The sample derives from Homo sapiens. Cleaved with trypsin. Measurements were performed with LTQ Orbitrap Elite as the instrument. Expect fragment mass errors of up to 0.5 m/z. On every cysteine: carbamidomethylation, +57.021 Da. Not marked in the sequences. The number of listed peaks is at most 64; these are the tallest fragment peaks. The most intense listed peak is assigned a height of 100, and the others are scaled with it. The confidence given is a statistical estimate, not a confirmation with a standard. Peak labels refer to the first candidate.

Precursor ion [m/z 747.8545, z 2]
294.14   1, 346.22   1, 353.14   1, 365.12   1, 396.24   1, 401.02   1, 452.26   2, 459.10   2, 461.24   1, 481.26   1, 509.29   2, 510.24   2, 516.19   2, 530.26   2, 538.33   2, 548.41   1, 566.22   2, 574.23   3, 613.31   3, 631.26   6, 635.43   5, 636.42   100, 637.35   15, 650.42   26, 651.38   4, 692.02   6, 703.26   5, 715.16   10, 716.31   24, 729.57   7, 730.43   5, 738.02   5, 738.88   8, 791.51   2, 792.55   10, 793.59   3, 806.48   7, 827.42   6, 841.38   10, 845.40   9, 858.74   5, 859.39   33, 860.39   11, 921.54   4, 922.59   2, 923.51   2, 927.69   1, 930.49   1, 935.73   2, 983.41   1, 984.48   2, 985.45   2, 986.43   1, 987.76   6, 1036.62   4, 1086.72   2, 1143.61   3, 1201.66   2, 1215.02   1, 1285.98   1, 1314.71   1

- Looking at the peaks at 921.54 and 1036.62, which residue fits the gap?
  A difference of 115.08 is observed; it matches aspartate (D), residue mass 115.03.

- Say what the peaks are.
    636.42 y6
  792.55 y8
  921.54 y9
  1036.62 y10
  574.23 b5
  703.26 b6
  859.39 b8
  841.38 b8-H2O
  738.88 parent-H2O++
  637.35 y6 isotope
  793.59 y8 isotope
  860.39 b8 isotope
  922.59 y9 isotope

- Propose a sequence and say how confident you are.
  #1 LDDDDEGVPSSALR[+6.0201] - secure, 99%